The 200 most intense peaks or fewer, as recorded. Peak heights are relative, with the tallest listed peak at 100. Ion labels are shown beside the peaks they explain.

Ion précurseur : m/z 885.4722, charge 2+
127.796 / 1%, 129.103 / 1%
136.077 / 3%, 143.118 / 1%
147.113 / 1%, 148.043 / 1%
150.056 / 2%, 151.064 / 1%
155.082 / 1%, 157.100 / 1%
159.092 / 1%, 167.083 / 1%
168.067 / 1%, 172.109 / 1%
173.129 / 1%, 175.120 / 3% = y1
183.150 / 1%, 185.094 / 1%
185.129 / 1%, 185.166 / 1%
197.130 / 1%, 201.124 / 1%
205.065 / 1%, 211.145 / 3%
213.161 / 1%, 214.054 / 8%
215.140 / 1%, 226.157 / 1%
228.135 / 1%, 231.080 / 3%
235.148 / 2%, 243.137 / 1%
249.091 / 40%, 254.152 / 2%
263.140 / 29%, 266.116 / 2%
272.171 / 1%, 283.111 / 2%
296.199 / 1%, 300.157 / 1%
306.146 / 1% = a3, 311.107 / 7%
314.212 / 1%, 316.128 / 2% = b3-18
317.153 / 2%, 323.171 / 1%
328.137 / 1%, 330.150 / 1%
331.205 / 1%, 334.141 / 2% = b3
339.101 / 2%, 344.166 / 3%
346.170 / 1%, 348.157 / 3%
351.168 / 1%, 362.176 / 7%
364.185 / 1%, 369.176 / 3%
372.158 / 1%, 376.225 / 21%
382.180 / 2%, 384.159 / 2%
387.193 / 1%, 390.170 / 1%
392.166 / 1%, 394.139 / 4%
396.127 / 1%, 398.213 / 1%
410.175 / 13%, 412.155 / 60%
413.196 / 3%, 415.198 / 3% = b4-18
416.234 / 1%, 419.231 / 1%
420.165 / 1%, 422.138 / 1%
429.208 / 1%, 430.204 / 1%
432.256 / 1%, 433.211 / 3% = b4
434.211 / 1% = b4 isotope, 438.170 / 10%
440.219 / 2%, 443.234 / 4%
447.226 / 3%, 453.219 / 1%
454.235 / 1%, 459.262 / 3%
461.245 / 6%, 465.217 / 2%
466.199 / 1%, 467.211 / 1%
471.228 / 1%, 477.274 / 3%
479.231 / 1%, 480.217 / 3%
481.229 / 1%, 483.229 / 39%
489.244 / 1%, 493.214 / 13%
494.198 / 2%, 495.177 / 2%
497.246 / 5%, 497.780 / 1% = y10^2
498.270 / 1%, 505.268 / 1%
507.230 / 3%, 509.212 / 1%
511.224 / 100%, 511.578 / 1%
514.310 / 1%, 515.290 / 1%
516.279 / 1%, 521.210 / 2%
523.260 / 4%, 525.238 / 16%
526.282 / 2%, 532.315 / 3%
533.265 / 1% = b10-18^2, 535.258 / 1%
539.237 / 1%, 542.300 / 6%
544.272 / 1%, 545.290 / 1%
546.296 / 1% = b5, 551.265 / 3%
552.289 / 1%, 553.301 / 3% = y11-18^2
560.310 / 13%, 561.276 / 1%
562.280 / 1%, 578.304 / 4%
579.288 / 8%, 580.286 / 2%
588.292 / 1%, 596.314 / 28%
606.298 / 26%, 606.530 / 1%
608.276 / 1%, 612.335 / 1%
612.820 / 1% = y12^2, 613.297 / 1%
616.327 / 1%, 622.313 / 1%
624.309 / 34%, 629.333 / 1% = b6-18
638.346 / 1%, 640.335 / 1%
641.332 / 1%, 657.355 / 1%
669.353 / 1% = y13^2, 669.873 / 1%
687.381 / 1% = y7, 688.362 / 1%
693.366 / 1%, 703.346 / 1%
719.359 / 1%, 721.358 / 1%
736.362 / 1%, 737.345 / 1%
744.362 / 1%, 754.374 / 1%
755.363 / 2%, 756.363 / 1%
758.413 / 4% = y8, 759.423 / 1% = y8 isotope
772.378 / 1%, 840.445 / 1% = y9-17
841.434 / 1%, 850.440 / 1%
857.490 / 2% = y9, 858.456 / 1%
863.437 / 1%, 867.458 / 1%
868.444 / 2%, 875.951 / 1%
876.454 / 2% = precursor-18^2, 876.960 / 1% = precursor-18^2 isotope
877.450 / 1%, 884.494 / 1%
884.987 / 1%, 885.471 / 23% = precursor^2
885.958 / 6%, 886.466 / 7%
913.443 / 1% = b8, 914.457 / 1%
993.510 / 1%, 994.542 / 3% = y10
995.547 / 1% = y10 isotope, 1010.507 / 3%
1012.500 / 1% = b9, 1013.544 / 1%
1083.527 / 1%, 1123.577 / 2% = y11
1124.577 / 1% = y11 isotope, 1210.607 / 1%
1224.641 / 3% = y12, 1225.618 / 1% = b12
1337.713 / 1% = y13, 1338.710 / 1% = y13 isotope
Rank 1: [Formyl]-FGTVLTEHVAAAELGAR
How sure: long shot
Neutral mass: 1768.930 Da

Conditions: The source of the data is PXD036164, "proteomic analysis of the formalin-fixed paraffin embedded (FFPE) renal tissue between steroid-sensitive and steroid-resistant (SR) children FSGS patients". The sample was prepared from Homo sapiens. Recorded for this sample: material: kidney biopsy, formalin-fixed paraffin-embedded; clinical group: focal segmental glomerulosclerosis (children). The digestion used trypsin. The instrument was Q Exactive HF, and the fragmentation method was HCD.